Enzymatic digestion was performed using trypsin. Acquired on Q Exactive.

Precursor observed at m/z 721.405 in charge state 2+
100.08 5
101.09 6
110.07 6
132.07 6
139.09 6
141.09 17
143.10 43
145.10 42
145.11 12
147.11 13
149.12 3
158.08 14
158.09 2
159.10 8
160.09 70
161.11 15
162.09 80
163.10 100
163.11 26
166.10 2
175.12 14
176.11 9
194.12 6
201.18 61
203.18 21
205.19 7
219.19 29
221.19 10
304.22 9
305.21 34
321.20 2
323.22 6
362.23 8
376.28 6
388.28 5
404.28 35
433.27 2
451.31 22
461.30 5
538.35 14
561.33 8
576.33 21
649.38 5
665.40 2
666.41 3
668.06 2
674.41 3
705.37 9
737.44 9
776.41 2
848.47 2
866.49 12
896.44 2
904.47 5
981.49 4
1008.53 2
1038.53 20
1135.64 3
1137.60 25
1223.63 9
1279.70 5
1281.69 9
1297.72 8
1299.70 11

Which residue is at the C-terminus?
Lysine (K)

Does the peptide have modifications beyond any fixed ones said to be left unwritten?
Yes. To be listed: an iTRAQ 8-plex tag on the N-terminus and an iTRAQ 8-plex tag on K8.

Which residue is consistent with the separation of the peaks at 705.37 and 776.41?
The two peaks differ by 71.04; this matches alanine (A), residue mass 71.04.

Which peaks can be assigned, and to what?
- 404.28: b1
- 305.21: tag ion
- 451.31: y1
- 576.33: b3
- 1038.53: y7
- 538.35: y2
- 866.49: y5
- 705.37: b4
- 737.44: y4
- 376.28: a1
- 904.47: b6
- 461.30: b2
- 649.38: y3-NH3
- 666.41: y3
- 848.47: y5-H2O
- 776.41: b5

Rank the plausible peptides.
[iTRAQ8plex]-VGDEAQSK[iTRAQ8plex] (near certain)